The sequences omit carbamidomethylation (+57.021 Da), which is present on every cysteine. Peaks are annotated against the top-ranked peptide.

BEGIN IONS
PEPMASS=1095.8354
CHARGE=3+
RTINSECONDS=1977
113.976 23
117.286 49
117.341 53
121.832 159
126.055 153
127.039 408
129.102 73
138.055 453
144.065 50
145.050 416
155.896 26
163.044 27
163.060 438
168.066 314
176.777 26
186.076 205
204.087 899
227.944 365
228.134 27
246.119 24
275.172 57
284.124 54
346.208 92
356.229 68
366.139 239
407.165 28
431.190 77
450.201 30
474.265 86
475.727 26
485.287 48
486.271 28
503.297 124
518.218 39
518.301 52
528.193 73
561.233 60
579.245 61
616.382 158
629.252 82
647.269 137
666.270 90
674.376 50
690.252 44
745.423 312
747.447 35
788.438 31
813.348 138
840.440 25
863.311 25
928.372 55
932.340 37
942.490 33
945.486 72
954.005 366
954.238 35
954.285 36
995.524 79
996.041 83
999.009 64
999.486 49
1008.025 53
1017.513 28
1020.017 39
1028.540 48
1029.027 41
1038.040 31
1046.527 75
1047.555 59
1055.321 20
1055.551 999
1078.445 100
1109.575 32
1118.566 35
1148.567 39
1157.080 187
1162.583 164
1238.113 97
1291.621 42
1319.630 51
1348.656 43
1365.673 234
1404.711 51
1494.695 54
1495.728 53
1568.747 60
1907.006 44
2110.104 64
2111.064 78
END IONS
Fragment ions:
129.102  y1-H2O
138.055  ox HexNAc fragment
144.065  ox HexNAc fragment
168.066  ox HexNAc-2H2O
186.076  ox HexNAc-H2O
204.087  ox HexNAc
228.134  b2
275.172  y2
346.208  y3
356.229  b3
366.139  ox HexHexNAc
474.265  y4
485.287  b4-H2O
486.271  b4-NH3
503.297  b4
528.193  ox Hex2HexNAc
616.382  b5
674.376  y6
745.423  b6
840.440  y14^2+
954.005  Y0^2+
1055.551  Y1^2+
1157.080  Y2^2+
1162.583  y10
1238.113  Y3^2+
1291.621  y11
1404.711  y12
1907.006  Y0
Proposed sequence: LNKFLEPYN[Glycan:HexNAc2Hex6]NSIQAQK
Confidence in the match: 90%
PTMs: an N-glycan of composition HexNAc2Hex6 on N9
Chemical formula: C138H221N25O66
Theoretical neutral mass: 3284.4706 Da
Share of listed intensity explained: 52%
Bonds covered: 9 of 15

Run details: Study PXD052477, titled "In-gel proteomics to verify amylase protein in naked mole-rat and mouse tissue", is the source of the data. Organisms in this study: Mus musculus and Heterocephalus glaber. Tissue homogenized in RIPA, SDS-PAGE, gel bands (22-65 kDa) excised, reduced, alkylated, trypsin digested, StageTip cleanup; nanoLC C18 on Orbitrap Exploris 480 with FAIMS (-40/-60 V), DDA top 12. Conditions of this sample: extract: in-gel tryptic digest. Proteins were subjected to digestion with trypsin. Acquisition details: instrument Orbitrap Exploris 480, fragmentation HCD.